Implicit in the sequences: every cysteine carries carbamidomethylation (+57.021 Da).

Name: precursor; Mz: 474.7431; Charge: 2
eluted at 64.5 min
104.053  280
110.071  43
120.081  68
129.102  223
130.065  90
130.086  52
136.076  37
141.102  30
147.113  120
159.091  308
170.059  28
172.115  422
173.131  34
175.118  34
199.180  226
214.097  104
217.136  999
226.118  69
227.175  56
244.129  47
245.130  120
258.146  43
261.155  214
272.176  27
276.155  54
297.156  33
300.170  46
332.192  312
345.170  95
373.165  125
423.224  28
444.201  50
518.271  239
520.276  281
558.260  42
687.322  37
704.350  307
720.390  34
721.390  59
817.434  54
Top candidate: MIWWANK
How sure: confident
Chemical formula: C46H65N11O9S
Calculated mass: 947.4687 Da
Bond coverage: 6 of 6
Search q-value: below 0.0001
Protein match: Stalled ribosome sensor GCN1 (GCN1, Q92616)
Residues: 2573-2579
Species: Homo sapiens
Residues whose order the peaks leave open: none
Peak assignments:
  147.113 y1
  261.155 y2
  332.192 y3
  518.271 y4
  704.350 y5
  817.434 y6
  245.130 b2
  129.102 y1-H2O
  130.086 y1-NH3
  244.129 y2-NH3
  687.322 y5-NH3
  217.136 a2
  272.176 IW-CO internal
  300.170 IW internal
  345.170 WW-CO internal
  373.165 WW internal
  444.201 WWA internal
  104.053 imm. M
  159.091 imm. W

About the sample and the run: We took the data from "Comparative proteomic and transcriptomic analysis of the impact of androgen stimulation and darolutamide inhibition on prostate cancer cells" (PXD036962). The biological material was derived from Homo sapiens. Sample details: strain: VCaP; material: prostate cancer cell line. The proteins had been digested by trypsin. The peptide ions were fragmented by HCD; the mass spectrometer was Q Exactive Plus.